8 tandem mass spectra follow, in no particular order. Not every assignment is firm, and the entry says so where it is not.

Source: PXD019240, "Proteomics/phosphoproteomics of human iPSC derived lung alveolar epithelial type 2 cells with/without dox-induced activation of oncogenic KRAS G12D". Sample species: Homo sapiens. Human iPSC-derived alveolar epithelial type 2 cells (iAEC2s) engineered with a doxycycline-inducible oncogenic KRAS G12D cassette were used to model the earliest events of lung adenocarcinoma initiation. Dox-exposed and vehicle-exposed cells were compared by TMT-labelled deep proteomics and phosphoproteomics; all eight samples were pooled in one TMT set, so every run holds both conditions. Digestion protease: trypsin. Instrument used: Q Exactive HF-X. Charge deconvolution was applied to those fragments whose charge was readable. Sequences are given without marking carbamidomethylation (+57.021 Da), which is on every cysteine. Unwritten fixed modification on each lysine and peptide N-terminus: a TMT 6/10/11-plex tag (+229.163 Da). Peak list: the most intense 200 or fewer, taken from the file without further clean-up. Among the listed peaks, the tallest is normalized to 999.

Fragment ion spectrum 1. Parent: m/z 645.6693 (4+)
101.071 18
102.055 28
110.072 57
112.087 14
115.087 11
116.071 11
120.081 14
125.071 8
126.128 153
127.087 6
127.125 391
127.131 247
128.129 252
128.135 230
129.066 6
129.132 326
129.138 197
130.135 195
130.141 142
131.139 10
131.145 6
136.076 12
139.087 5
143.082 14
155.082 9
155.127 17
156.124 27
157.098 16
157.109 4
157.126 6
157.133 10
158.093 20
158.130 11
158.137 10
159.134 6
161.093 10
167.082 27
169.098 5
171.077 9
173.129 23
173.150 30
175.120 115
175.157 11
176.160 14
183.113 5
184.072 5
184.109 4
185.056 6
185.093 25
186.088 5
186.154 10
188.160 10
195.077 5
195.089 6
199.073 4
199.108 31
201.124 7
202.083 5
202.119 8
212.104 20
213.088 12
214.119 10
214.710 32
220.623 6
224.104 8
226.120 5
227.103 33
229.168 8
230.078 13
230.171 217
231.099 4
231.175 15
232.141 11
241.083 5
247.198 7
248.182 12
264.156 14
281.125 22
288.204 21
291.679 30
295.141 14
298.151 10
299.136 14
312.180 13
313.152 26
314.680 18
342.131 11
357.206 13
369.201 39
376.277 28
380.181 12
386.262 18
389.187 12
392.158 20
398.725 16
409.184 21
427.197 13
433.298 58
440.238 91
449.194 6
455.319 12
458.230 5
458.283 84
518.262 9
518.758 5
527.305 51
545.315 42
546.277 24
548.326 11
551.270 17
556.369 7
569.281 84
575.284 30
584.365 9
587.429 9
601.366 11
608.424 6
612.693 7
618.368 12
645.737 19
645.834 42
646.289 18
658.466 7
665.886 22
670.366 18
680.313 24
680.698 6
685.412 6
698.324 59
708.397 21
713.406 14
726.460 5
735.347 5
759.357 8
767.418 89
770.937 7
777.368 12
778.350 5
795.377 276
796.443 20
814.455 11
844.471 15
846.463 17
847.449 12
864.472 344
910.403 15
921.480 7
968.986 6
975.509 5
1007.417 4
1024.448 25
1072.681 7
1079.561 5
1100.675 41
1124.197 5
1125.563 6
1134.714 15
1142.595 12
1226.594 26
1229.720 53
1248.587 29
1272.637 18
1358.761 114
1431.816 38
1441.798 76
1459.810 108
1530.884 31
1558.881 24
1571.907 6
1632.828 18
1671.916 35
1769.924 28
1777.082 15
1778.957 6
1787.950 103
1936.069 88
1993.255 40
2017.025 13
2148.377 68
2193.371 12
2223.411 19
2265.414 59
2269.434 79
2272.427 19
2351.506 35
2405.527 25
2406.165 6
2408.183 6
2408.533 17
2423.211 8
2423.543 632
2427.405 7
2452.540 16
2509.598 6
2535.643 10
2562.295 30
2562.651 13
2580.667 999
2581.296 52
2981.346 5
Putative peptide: not identified
Measured neutral mass: 2578.648 Da

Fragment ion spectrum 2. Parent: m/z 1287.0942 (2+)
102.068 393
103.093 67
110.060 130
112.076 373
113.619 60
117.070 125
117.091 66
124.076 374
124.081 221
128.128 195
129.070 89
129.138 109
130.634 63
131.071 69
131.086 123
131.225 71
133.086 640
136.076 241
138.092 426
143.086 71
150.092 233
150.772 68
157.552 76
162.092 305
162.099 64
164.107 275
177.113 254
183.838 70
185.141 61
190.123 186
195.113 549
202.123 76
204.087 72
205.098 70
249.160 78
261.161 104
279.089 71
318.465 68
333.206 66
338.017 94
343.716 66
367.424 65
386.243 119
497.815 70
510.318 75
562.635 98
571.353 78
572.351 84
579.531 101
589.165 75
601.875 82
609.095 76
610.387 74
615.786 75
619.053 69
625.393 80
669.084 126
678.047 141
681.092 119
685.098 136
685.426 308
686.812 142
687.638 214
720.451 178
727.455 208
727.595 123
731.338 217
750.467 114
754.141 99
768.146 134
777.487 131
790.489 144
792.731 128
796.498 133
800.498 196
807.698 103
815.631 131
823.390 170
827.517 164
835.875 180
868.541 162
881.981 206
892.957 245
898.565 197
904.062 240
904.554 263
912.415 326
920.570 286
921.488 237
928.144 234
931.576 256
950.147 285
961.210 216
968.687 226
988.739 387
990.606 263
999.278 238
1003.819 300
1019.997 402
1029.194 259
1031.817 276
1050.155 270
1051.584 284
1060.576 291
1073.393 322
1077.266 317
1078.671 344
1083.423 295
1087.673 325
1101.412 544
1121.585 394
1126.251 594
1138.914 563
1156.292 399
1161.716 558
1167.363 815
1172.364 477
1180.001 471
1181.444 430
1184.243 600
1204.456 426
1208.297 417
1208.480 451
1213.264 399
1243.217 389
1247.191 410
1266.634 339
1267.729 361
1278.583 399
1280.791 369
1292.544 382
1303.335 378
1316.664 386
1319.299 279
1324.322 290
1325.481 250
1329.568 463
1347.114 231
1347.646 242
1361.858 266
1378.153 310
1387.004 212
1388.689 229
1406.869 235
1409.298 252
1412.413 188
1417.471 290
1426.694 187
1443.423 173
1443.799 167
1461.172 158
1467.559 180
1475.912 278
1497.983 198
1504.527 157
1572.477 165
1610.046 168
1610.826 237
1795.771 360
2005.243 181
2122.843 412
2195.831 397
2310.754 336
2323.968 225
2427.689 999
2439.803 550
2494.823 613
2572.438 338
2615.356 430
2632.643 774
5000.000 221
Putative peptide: no confident match
Measured neutral mass: 2572.174 Da

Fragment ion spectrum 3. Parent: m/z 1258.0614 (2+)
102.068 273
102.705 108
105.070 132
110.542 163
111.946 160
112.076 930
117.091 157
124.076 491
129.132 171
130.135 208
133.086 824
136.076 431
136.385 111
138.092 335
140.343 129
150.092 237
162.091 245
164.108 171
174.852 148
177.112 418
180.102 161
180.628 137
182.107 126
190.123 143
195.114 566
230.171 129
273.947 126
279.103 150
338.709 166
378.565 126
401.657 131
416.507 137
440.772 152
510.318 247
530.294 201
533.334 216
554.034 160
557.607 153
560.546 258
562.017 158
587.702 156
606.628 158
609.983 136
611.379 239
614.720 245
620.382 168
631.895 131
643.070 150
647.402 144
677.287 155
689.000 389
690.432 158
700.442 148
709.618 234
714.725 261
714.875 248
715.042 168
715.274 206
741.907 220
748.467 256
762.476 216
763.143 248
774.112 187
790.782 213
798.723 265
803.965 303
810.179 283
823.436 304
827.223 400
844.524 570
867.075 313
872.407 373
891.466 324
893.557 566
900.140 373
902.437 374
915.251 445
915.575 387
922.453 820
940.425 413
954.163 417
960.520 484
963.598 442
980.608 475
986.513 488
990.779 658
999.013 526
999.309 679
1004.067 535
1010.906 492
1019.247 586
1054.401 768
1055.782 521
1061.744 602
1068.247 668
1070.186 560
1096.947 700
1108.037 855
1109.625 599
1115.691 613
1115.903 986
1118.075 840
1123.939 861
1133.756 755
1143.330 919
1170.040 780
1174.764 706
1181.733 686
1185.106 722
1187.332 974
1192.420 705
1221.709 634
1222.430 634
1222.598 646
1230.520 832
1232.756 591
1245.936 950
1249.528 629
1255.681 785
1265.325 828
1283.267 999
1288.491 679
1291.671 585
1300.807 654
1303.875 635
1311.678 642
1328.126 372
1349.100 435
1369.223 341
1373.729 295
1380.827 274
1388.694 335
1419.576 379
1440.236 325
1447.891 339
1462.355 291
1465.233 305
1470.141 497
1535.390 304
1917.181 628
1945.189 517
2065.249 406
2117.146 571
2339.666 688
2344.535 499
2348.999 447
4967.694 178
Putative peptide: unassigned
Measured neutral mass: 2514.108 Da

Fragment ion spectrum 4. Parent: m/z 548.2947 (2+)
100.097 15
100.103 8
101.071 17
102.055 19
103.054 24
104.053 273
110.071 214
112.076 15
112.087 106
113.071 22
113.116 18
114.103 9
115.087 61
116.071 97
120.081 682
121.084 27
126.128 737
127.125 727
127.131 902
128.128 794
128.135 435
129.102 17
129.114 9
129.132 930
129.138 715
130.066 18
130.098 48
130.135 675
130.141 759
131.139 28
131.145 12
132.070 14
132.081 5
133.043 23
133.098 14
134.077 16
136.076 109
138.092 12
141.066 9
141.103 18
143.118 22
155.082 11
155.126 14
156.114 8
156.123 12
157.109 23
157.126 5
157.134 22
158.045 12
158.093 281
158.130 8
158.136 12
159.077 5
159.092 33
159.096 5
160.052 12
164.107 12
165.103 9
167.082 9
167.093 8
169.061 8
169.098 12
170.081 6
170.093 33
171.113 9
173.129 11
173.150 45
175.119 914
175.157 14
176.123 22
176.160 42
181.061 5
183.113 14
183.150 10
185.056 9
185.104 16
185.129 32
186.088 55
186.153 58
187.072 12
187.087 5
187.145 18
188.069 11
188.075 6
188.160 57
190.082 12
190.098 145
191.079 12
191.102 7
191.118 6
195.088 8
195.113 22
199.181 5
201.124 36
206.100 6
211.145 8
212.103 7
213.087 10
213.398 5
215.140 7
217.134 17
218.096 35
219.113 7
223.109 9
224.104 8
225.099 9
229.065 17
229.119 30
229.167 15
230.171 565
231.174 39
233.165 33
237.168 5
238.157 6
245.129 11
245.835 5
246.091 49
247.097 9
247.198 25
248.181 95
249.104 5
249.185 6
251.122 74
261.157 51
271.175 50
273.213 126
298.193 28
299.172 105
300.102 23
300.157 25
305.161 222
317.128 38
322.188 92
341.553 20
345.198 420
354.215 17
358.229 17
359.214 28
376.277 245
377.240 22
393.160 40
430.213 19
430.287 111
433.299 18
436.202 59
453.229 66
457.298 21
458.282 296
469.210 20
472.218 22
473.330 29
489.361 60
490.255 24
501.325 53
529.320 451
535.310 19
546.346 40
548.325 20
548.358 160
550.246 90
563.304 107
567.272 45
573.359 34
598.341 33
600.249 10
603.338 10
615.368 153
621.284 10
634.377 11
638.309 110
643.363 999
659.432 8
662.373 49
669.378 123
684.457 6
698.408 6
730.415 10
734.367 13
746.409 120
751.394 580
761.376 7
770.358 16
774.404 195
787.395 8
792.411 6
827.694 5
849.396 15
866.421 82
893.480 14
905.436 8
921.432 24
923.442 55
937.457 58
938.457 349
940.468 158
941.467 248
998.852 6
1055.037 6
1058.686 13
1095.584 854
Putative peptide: DLANMFR (prob. 0.85); else none of these (prob. 0.15)
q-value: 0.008; Measured neutral mass: 1094.575 Da
Ion assignments: 175.119 [y1] | 322.188 [y2] | 453.229 [y3] | 567.272 [y4] | 638.309 [y5] | 751.394 [y6] | 345.198 [b1] | 458.282 [b2] | 529.320 [b3] | 643.363 [b4] | 774.404 [b5] | 157.109 [y1-H2O] | 158.093 [y1-NH3] | 305.161 [y2-NH3] | 436.202 [y3-NH3] | 550.246 [y4-NH3] | 621.284 [y5-NH3] | 734.367 [y6-NH3] | 430.287 [a2] | 501.325 [a3] | 615.368 [a4] | 746.409 [a5] | 1095.584 [precursor] | 157.134 [LA-CO internal] | 185.129 [LA internal] | 186.088 [AN internal] | 218.096 [NM-CO internal] | 246.091 [NM internal] | 299.172 [LAN internal] | 317.128 [ANM internal] | 393.160 [NMF internal] | 430.213 [LANM internal] | 104.053 [M immonium] | 112.087 [R-NH3 immonium] | 120.081 [F immonium] | 129.114 [R immonium] | 230.171 [whole tag] | 126.128 [reporter] | 127.125 [reporter] | 127.131 [reporter] | 128.128 [reporter] | 128.135 [reporter] | 129.132 [reporter] | 129.138 [reporter] | 130.135 [reporter] | 130.141 [reporter] | 131.139 [reporter] | 131.145 [reporter] | 121.084 [F immonium iso1] | 176.123 [y1 iso1] | 231.174 [whole tag iso1] | 247.097 [NM internal iso1]

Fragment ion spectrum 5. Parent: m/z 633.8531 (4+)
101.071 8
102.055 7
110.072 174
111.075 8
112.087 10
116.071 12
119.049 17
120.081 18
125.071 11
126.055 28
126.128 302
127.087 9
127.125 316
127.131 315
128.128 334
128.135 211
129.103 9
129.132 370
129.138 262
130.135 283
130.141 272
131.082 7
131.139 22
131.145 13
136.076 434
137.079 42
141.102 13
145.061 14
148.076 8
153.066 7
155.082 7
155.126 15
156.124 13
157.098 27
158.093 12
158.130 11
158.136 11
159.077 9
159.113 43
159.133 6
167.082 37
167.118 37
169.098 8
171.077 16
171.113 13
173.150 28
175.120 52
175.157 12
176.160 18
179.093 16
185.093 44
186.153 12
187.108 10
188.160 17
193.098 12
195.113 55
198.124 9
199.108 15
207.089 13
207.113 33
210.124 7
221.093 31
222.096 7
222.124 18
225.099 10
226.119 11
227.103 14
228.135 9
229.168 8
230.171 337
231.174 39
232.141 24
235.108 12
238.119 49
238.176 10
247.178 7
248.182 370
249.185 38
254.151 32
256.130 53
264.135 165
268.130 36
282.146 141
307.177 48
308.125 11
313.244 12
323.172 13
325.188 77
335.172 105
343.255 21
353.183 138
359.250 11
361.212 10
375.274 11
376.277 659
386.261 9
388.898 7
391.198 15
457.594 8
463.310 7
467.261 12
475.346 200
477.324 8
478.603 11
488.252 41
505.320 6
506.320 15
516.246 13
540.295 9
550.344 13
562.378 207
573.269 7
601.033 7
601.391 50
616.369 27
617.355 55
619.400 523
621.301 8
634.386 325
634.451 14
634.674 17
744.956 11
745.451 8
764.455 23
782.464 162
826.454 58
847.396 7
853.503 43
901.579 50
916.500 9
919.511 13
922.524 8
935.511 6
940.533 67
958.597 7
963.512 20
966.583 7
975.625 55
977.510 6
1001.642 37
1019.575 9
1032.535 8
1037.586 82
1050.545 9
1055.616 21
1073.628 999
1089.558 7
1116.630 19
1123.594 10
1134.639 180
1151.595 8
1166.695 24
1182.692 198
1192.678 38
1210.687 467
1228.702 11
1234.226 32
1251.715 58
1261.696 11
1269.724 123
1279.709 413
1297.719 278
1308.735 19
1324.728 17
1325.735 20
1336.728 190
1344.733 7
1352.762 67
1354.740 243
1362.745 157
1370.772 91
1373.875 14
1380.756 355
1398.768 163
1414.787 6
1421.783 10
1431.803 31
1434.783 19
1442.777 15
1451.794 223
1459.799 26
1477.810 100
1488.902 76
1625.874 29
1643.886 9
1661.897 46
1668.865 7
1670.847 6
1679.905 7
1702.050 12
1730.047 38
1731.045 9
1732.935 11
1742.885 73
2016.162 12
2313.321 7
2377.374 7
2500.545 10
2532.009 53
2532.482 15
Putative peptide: unidentified
Measured neutral mass: 2531.383 Da

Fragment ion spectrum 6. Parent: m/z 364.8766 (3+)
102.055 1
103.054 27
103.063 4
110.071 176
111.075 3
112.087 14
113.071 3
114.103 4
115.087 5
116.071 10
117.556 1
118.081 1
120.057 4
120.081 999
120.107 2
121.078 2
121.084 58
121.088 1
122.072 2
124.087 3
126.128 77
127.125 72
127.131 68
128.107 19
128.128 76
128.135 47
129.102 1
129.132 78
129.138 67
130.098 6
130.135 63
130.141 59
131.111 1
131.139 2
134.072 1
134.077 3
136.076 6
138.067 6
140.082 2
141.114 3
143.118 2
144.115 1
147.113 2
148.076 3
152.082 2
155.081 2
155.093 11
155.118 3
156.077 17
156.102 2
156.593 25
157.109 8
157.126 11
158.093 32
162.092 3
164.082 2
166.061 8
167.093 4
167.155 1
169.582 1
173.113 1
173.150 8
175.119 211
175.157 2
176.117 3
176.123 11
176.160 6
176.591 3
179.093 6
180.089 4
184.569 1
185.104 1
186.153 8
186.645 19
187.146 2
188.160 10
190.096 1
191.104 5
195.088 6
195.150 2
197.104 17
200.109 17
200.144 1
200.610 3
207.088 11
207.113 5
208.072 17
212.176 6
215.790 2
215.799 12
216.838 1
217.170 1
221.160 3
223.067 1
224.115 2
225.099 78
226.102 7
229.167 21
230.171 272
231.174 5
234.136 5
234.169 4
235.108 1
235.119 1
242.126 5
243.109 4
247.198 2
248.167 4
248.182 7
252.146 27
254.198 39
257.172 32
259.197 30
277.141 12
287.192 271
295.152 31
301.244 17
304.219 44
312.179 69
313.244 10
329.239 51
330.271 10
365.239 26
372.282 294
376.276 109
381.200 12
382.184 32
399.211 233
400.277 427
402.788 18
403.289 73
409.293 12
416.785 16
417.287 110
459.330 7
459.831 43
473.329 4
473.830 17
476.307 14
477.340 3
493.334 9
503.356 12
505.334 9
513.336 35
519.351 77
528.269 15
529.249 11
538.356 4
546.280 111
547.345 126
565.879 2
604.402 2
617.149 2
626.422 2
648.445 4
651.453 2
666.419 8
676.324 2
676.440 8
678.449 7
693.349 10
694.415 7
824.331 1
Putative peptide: GIFFSHR (prob. 0.85); else none of these (prob. 0.15)
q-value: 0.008; Measured neutral mass: 1091.608 Da
Ion assignments: 175.119 [y1] | 312.179 [y2] | 156.593 [y2 2+] | 399.211 [y3] | 200.109 [y3 2+] | 546.280 [y4] | 693.349 [y5] | 287.192 [b1] | 400.277 [b2] | 547.345 [b3] | 694.415 [b4] | 157.109 [y1-H2O] | 158.093 [y1-NH3] | 295.152 [y2-NH3] | 381.200 [y3-H2O] | 382.184 [y3-NH3] | 191.104 [y3-H2O 2+] | 528.269 [y4-H2O] | 529.249 [y4-NH3] | 676.324 [y5-NH3] | 259.197 [a1] | 372.282 [a2] | 519.351 [a3] | 666.419 [a4] | 197.104 [SH-CO internal] | 207.088 [SH-H2O internal] | 207.113 [FS-CO internal] | 225.099 [SH internal] | 235.108 [FS internal] | 110.071 [H immonium] | 112.087 [R-NH3 immonium] | 120.081 [F immonium] | 230.171 [whole tag] | 126.128 [reporter] | 127.125 [reporter] | 127.131 [reporter] | 128.128 [reporter] | 128.135 [reporter] | 129.132 [reporter] | 129.138 [reporter] | 130.135 [reporter] | 130.141 [reporter] | 131.139 [reporter] | 111.075 [H immonium iso1] | 121.084 [F immonium iso1] | 176.123 [y1 iso1] | 200.610 [y3 2+ iso1] | 226.102 [SH internal iso1] | 231.174 [whole tag iso1]

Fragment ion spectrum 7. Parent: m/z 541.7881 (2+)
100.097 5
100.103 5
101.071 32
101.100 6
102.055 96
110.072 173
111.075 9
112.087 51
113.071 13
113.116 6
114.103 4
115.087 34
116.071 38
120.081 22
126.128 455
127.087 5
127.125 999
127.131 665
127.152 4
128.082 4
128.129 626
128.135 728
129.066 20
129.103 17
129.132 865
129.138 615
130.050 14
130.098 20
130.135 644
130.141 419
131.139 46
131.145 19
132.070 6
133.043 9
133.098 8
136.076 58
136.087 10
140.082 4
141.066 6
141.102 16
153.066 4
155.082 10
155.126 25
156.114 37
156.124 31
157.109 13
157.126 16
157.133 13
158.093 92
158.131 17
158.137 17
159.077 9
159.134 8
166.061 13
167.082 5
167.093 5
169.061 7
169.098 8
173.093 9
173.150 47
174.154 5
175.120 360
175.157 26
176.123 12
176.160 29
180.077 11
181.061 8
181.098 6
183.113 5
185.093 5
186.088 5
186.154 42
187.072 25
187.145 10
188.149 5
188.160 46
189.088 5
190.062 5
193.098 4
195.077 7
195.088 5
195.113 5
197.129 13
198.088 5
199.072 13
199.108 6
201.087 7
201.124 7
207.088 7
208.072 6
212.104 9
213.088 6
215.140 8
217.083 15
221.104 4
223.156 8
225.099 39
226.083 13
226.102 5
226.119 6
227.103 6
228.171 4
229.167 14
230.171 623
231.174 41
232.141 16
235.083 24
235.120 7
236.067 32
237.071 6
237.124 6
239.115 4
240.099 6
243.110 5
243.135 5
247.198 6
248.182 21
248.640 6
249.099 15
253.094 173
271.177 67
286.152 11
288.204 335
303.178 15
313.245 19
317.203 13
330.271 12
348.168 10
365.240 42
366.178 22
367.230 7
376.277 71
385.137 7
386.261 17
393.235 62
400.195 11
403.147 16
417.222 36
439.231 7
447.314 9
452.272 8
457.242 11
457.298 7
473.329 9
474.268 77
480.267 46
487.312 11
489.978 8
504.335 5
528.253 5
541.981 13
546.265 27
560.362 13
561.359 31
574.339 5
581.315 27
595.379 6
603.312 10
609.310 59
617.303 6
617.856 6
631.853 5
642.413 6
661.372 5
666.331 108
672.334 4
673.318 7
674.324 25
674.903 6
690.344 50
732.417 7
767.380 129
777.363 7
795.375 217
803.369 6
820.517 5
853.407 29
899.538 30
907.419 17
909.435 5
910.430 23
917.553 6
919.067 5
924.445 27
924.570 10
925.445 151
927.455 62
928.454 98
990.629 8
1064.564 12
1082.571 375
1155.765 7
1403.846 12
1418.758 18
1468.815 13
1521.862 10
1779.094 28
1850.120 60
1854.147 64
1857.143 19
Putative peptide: YSEGEIR (prob. 0.80); else none of these (prob. 0.20)
Measured neutral mass: 1081.562 Da
Ion assignments: 175.120 [y1] | 288.204 [y2] | 474.268 [y4] | 603.312 [y5] | 690.344 [y6] | 393.235 [b1] | 480.267 [b2] | 609.310 [b3] | 666.331 [b4] | 795.375 [b5] | 157.109 [y1-H2O] | 158.093 [y1-NH3] | 271.177 [y2-NH3] | 457.242 [y4-NH3] | 672.334 [y6-H2O] | 673.318 [y6-NH3] | 777.363 [b5-H2O] | 365.240 [a1] | 452.272 [a2] | 581.315 [a3] | 767.380 [a5] | 1082.571 [precursor] | 403.147 [SEGE internal] | 102.055 [E immonium] | 112.087 [R-NH3 immonium] | 136.076 [Y immonium] | 230.171 [whole tag] | 126.128 [reporter] | 127.125 [reporter] | 127.131 [reporter] | 128.129 [reporter] | 128.135 [reporter] | 129.132 [reporter] | 129.138 [reporter] | 130.135 [reporter] | 130.141 [reporter] | 131.139 [reporter] | 131.145 [reporter] | 176.123 [y1 iso1] | 231.174 [whole tag iso1]

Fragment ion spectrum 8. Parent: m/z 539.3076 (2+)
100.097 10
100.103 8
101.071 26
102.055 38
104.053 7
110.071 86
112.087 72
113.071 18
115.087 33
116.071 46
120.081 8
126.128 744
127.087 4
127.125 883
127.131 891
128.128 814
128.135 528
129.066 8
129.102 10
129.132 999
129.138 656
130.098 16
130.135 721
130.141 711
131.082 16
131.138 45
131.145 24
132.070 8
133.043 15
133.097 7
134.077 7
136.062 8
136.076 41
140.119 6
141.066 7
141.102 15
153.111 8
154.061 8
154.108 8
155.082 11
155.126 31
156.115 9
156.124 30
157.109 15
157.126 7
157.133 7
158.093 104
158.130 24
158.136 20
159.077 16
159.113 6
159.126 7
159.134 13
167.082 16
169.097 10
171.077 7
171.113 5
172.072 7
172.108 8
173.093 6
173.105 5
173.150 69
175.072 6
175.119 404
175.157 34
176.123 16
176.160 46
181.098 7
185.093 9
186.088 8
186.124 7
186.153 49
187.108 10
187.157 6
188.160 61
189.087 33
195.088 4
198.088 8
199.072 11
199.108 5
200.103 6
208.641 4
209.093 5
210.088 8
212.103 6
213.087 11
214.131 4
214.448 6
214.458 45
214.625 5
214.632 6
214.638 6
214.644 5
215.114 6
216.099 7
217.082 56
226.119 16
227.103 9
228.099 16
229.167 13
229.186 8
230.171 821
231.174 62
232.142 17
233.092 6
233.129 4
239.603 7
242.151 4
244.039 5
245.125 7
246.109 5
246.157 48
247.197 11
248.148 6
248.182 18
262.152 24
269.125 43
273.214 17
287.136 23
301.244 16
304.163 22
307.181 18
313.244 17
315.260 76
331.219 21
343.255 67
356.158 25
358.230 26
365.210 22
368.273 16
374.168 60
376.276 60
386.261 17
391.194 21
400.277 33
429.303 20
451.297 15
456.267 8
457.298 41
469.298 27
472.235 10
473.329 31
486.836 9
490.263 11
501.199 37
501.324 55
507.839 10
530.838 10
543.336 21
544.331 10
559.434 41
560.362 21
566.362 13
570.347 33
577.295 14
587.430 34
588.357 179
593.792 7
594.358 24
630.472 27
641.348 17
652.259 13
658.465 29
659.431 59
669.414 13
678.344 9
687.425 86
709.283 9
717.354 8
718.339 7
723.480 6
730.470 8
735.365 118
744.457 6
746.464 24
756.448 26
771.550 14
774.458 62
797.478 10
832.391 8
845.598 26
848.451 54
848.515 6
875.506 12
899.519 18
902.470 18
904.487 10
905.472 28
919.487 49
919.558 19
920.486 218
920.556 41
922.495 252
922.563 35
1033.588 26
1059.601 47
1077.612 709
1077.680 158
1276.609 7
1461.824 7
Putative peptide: LGTSVSER (prob. 0.95)
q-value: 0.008; Measured neutral mass: 1076.601 Da
Ion assignments: 175.119 [y1] | 304.163 [y2] | 391.194 [y3] | 490.263 [y4] | 577.295 [y5] | 678.344 [y6] | 735.365 [y7] | 343.255 [b1] | 400.277 [b2] | 501.324 [b3] | 588.357 [b4] | 687.425 [b5] | 774.458 [b6] | 157.109 [y1-H2O] | 158.093 [y1-NH3] | 287.136 [y2-NH3] | 374.168 [y3-NH3] | 717.354 [y7-H2O] | 718.339 [y7-NH3] | 570.347 [b4-H2O] | 669.414 [b5-H2O] | 756.448 [b6-H2O] | 315.260 [a1] | 473.329 [a3] | 560.362 [a4] | 659.431 [a5] | 746.464 [a6] | 1077.612 [precursor] | 228.099 [GTS-H2O internal] | 246.109 [GTS internal] | 102.055 [E immonium] | 112.087 [R-NH3 immonium] | 230.171 [whole tag] | 126.128 [reporter] | 127.125 [reporter] | 127.131 [reporter] | 128.128 [reporter] | 128.135 [reporter] | 129.132 [reporter] | 129.138 [reporter] | 130.135 [reporter] | 130.141 [reporter] | 131.138 [reporter] | 131.145 [reporter] | 176.123 [y1 iso1] | 231.174 [whole tag iso1]